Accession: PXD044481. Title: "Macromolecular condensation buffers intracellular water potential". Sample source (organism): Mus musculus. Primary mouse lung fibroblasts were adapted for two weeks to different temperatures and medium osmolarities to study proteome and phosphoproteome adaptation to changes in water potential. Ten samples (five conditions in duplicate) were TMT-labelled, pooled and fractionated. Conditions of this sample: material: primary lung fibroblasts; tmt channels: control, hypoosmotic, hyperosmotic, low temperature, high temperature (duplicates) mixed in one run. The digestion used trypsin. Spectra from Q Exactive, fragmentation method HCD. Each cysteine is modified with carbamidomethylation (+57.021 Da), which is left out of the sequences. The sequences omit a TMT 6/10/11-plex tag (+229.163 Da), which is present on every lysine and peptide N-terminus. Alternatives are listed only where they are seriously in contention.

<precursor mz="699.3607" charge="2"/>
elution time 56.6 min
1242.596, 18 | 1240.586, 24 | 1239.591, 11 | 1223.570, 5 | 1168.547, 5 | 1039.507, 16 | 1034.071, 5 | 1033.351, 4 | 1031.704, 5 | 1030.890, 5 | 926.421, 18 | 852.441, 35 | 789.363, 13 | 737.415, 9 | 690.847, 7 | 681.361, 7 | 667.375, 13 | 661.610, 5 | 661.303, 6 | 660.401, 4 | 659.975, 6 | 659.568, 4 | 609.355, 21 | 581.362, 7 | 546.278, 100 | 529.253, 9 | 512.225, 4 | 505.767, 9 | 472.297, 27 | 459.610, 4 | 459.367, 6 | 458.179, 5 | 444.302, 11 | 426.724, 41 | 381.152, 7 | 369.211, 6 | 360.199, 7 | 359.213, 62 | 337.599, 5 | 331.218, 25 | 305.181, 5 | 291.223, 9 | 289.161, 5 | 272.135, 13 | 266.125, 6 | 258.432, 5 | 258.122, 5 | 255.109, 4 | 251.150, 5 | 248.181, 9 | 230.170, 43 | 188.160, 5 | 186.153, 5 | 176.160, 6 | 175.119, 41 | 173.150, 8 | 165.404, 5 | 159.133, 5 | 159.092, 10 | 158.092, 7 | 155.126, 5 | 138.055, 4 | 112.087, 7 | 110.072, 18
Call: EIHQDWANR
Confidence: 99%
Competing matches: none found
Mods: only the fixed ones; Calculated monoisotopic mass: 1396.7051 Da; Explained intensity: 72%; Bonds covered: 8 of 8; Organism: Mus musculus; Residues whose order the peaks leave open: none
Interpreted peaks:
110.072  immonium H
112.087  immonium R-17
158.092  y1-17
159.092  immonium W
175.119  y1
230.170  tag ion
251.150  IH internal
258.122  WA internal
266.125  HQ internal
272.135  y2-17
289.161  y2
331.218  a1
359.213  b1
360.199  y3
369.211  b4^2
381.152  HQD internal
426.724  b5^2
444.302  a2
472.297  b2
529.253  y4-17
546.278  y4
581.362  a3
609.355  b3
661.303  y5
690.847  p-17^2
737.415  b4
789.363  y6
852.441  b5
926.421  y7
1039.507  y8